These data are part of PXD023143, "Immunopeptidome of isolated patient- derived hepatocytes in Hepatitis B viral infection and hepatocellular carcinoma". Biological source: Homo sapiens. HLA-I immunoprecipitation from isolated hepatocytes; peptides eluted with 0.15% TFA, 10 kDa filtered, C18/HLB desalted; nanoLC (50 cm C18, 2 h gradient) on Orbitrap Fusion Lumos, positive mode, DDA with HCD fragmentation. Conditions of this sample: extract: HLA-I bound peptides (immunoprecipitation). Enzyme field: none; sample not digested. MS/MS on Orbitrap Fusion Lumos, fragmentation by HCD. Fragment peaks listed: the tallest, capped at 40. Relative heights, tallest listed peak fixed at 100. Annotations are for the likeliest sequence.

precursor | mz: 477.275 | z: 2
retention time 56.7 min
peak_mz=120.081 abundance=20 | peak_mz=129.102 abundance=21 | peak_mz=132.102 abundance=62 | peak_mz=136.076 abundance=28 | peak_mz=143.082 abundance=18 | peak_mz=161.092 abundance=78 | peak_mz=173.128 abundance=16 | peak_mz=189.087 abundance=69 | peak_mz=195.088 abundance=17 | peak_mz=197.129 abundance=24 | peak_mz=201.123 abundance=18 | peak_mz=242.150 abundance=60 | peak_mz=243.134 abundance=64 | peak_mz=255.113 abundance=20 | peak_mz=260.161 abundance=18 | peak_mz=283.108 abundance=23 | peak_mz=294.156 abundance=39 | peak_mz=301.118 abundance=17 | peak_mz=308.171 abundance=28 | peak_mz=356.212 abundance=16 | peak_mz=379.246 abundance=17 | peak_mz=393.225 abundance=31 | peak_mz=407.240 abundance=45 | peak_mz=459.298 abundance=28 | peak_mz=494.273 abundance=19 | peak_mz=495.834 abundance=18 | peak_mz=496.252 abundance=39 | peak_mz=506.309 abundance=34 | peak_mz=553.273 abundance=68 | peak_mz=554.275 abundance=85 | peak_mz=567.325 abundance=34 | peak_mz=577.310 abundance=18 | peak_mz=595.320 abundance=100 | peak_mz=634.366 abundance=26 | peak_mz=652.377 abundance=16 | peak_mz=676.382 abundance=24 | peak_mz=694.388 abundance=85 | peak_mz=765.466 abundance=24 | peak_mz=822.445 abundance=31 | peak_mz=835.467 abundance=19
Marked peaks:
132.102 → y1
260.161 → y2
652.377 → y6
765.466 → y7
189.087 → b2
496.252 → b5
595.320 → b6
694.388 → b7
822.445 → b8
242.150 → y2-H2O
243.134 → y2-NH3
835.467 → y8-NH3
577.310 → b6-H2O
676.382 → b7-H2O
161.092 → a2
567.325 → a6
173.128 → internal-SI-CO
195.088 → internal-GH
201.123 → internal-SI
294.156 → internal-GHV
308.171 → internal-IGH
393.225 → internal-GHVV
407.240 → internal-IGHV
Possible identities:
  TSIGHVVQL, probability 0.99
Elemental formula: C42H72N12O13
Theoretical neutral mass: 952.5342 Da
Explained intensity: 66%
Order not shown by the fragments: T1-S2, G4-H5